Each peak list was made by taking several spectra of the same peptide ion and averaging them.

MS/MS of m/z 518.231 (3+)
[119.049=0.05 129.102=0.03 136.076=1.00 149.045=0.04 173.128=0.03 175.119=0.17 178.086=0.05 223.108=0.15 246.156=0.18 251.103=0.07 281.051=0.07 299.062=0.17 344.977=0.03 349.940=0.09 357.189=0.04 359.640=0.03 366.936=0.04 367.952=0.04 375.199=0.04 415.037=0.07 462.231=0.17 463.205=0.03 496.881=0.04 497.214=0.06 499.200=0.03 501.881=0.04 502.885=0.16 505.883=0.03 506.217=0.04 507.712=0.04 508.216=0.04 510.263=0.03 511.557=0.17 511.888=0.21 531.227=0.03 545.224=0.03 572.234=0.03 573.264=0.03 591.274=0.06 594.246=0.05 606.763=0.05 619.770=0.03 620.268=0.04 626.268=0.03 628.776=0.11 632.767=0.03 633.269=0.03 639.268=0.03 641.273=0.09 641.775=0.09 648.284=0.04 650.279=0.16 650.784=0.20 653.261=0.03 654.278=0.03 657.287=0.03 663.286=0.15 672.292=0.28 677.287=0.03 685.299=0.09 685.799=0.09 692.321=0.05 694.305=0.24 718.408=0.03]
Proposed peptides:
1. [Acetyl]-DSLENM[Oxidation]LTESEAR [secure, 99%]
Modifications: acetylation on the N-terminus and oxidation on M6
Calculated monoisotopic mass: 1551.6723 Da
Bonds covered: 6 of 12
Stretches of unproven order: D1-L7
Marked peaks:
y1	175.119
y4-NH3^2	223.108
y2	246.156
y3-H2O	357.189
y3	375.199
y4	462.231
y5-H2O	573.264
y5	591.274
y6	692.321

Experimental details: Source organism: Homo sapiens. Fragmentation: HCD.